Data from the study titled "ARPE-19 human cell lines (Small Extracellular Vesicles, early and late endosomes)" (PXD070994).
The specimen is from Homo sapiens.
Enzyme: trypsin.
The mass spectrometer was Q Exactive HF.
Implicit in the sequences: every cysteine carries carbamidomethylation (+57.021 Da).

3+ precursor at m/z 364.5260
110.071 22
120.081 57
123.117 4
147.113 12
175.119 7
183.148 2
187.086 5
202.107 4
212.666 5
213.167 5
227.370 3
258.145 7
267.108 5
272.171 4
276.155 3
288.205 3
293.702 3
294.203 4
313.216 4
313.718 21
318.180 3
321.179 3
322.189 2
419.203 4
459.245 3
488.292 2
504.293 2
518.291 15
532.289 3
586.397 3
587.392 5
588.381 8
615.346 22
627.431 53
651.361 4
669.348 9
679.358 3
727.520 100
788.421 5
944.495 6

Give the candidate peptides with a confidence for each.
1) FDRFLHEK 0.99

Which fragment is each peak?
147.113: y1
276.155: y2
944.495: y7
419.203: b3
679.358: b5
258.145: y2-H2O
651.361: a5
532.289: internal-DRFL
110.071: imm(H)
120.081: imm(F)

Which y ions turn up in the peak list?
y1, y2 and y7.

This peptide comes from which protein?
Receptor expression-enhancing protein 5 (REEP5, Q00765), residues 9 to 16.

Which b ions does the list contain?
b3 and b5.